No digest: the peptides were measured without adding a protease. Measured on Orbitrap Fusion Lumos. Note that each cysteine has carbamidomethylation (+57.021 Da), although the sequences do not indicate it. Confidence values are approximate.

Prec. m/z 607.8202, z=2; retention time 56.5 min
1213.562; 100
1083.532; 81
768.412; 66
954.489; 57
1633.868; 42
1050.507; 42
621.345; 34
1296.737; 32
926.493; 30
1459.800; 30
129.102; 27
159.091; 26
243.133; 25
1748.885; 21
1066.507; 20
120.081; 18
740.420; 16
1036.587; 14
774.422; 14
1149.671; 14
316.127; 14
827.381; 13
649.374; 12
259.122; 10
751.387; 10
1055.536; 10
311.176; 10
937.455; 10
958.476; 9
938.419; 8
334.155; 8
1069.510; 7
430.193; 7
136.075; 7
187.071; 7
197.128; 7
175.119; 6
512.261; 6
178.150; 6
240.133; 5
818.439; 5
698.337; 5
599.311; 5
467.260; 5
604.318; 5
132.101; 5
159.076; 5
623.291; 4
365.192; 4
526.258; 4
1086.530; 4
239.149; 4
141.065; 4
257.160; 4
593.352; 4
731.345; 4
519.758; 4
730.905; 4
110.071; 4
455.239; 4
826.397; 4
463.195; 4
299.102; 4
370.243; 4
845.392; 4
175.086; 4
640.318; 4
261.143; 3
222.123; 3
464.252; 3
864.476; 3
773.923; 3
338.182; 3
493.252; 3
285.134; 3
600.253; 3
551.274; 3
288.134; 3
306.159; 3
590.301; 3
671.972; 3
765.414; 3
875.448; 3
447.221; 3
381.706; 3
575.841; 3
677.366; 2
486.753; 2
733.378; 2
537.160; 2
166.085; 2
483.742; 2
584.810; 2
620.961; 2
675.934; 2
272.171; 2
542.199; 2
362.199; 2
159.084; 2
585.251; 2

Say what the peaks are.
132.10 = y1, 261.14 = y2, 447.22 = y3, 731.35 = y5, 845.39 = y6, 958.48 = y7, 1086.53 = y8, 257.16 = b2, 370.24 = b3, 621.35 = b5, 311.18 = b5²⁺, 768.41 = b6, 954.49 = b7, 1083.53 = b8, 243.13 = y2-H2O, 827.38 = y6-H2O, 1069.51 = y8-NH3, 239.15 = b2-H2O, 240.13 = b2-NH3, 467.26 = b4-NH3, 604.32 = b5-NH3, 751.39 = b6-NH3, 1066.51 = b8-NH3, 593.35 = a5, 740.42 = a6, 926.49 = a7, 1055.54 = a8, 285.13 = int(HF), 288.13 = int(WE-CO), 306.16 = int(FW-CO), 316.13 = int(WE), 334.16 = int(FW), 365.19 = int(LNH), 463.20 = int(FWE), 493.25 = int(QLNH), 512.26 = int(LNHF), 585.25 = int(NHFW), 600.25 = int(HFWE), 110.07 = Imm-H, 120.08 = Imm-F, 159.09 = Imm-W

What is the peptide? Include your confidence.
KQLNHFWEI, probability 0.99

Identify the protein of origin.
X-ray repair cross-complementing protein 5 (XRCC5, P13010, Homo sapiens), residues 669 to 677.

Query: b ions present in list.
b2, b3, b5, b6, b7 and b8.

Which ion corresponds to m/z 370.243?
m/z 370.243: b3, the first 3 residues (KQL), charge 1+.